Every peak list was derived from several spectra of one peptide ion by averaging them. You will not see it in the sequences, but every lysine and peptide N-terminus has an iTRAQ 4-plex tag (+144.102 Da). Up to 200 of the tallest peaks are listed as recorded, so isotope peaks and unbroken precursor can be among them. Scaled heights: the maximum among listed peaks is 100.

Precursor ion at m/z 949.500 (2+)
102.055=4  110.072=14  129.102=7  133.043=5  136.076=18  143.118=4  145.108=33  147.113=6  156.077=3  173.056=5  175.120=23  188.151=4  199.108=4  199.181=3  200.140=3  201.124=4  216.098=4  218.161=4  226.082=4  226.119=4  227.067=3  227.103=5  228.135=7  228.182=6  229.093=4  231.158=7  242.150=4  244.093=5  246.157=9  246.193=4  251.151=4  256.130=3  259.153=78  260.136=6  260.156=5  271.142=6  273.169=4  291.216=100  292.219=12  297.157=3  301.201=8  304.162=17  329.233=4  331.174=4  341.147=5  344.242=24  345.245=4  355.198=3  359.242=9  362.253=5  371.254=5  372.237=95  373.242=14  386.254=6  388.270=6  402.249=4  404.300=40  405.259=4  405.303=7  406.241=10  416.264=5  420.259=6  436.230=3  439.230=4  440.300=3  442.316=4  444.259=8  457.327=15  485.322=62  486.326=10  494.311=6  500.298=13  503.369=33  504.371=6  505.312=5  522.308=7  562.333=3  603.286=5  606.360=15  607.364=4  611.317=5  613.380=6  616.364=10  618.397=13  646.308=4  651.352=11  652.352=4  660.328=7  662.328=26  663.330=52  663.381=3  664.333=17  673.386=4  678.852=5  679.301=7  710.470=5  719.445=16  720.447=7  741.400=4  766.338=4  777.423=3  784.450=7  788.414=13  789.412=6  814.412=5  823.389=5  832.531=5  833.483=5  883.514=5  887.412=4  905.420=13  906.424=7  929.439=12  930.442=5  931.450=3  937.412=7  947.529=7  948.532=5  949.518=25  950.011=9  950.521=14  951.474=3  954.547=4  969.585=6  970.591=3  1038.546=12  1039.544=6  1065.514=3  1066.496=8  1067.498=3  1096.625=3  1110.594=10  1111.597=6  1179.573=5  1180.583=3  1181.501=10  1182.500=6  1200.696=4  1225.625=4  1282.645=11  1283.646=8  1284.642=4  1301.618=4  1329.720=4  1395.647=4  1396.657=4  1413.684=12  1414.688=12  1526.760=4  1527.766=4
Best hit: NIIMGDYNNTDVLK, high
Mods: only the fixed ones; Chemical formula: C77[13C]6H136N20[15N]2O26S; Intensity explained: 52%; Backbone bonds with an ion: 13 of 13
Labelled peaks: y1 (291.22), b2 (372.24), b1 (259.15), b3 (485.32), y2 (404.30), y3 (503.37), cleaved tag (145.11), a2 (344.24), Y immonium (136.08), y5 (719.45), a3 (457.33), b2 13C (373.24), y4 (618.40), b6 (788.41), y1 13C (292.22), y11 13C (1414.69), y11 (1413.68), y10 (1282.65), y8 (1110.59), b3 13C (486.33), b4 (616.36), y10 13C (1283.65), a1 (231.16), y7 (947.53), y5 13C (720.45), y2 13C (405.30), y3 13C (504.37), b6 13C (789.41), y8 13C (1111.60), int. GD (173.06), y6 (833.48), y7 13C (948.53), b9 (1179.57), b1 13C (260.16), y12 13C (1527.77), int. NN (229.09), y9 (1225.63), y12 (1526.76), y11-NH3 (1396.66), b11 (1395.65), int. NT (216.10), b5 (673.39), a2 13C (345.25), y10 13C2 (1284.64), b9 13C (1180.58), b7 (951.47), b8 (1065.51)

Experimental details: Source organism: Plasmodium falciparum. Fragmentation used: HCD.